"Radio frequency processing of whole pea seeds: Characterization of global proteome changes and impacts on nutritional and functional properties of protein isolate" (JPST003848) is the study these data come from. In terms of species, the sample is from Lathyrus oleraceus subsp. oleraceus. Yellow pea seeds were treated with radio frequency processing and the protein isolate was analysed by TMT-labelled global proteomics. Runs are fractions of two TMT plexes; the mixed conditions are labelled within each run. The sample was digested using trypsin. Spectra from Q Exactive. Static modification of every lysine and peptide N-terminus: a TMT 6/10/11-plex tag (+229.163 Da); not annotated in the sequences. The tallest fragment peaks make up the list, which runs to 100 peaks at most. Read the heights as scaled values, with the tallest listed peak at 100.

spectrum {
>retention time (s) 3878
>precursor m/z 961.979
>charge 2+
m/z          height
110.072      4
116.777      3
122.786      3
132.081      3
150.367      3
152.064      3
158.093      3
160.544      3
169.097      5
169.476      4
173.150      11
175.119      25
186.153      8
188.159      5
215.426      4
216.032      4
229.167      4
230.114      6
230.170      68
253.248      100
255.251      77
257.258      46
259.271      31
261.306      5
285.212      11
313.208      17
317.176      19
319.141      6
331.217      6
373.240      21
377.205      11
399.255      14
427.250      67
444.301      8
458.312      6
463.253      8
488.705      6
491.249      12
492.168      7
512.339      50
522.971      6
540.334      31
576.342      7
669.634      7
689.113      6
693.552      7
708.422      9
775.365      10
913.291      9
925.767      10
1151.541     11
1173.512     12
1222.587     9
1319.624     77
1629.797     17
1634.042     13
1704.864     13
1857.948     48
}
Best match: M(+15.99)NIPATQFGNWGWR - high
Modified residues: oxidation on M1; Formula: C85[13C]4H128N23[15N]O22S; Share of listed intensity explained: 35%; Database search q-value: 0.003; Protein: 4-alpha-glucanotransferase (KIW84_052095, A0A9D5ABI3); Protein positions: 532-545; Protein's organism: Pisum sativum; Residues the ladder does not order: T6-F8, G9-W13
Peaks accounted for:
mz,ion
158.093,y1-NH3
175.119,y1
230.170,cleaved tag
377.205,b1
427.250,b2-CH4SO
463.253,a2
491.249,b2
540.334,b3-CH4SO
576.342,a3
708.422,b5-CH4SO
775.365,y6
1151.541,y9
1222.587,y10
1319.624,y11